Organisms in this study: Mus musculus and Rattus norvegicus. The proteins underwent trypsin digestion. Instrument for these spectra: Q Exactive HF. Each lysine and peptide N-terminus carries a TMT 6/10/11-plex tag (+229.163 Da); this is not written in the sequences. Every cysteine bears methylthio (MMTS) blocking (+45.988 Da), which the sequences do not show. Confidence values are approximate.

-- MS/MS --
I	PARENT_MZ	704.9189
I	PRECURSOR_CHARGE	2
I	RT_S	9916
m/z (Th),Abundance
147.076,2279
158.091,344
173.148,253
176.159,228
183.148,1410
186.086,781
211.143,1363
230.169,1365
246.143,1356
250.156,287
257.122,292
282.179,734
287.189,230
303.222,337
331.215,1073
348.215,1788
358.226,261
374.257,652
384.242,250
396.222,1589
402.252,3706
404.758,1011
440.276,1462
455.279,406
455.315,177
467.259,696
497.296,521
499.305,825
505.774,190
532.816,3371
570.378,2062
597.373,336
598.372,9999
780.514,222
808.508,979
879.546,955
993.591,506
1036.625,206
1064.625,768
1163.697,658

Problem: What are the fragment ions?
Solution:
y1 +Q 147.076
y2 +V 246.143
b1 +T 331.215
b2 +A 402.252
b3 +P 499.305
b4 +V 598.372
b6 +PL 808.508
b7 +A 879.546
b8 +N 993.591
b9 +A 1064.625
b10 +V 1163.697
b2-H2O 384.242
a1 303.222
a2 374.257
a4 570.378
a6 780.514
a9 1036.625
internal AN-CO 158.091
internal PL-CO 183.148
internal AN 186.086
internal PL 211.143
internal ANA 257.122
internal PLA 282.179
internal PLAN 396.222
internal PLANA 467.259
tag ion 230.169

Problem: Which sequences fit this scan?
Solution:
1) TAPVPLANAVVQ [high]

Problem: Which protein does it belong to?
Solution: MYG1 exonuclease (Myg1, Q641W2, Rattus norvegicus), residues 370 to 381.